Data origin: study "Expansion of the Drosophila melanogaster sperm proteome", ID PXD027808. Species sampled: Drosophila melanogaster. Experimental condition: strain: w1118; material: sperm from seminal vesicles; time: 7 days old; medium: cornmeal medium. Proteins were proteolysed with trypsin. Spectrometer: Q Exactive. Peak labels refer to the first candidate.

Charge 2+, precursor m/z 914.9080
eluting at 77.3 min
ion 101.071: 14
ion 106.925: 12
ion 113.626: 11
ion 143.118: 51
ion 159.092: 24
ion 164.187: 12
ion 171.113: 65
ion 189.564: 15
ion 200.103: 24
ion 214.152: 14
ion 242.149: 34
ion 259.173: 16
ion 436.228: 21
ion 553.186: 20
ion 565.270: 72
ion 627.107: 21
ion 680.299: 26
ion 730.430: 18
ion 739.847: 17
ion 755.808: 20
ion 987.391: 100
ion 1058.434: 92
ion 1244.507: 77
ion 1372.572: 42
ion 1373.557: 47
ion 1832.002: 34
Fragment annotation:
- 436.228: y(3) +FNR
- 565.270: y(4) +E
- 680.299: y(5) +D
- 987.391: y(7) +C[Carbamidomethyl]F
- 1058.434: y(8) +A
- 1244.507: y(9) +W
- 1372.572: y(11) +GA
- 171.113: b(2) +GL
- 242.149: b(3) +A
- 143.118: a(2)
- 214.152: a(3)
- 200.103: internal AQ
- 101.071: imm. Q
- 159.092: imm. W
Proposed peptide: GLAQSGAWAC[Carbamidomethyl]FDEFNR - high, 99%
Formula: C80H113N23O25S
Error: +0.9 ppm
Cleavages seen: 9 of 15
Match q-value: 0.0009
Species: Drosophila melanogaster
Observed mass: 1827.801 Da
Stretches of unproven order: G1-L2, Q4-S5, G6-A7, C10-F11, F14-R16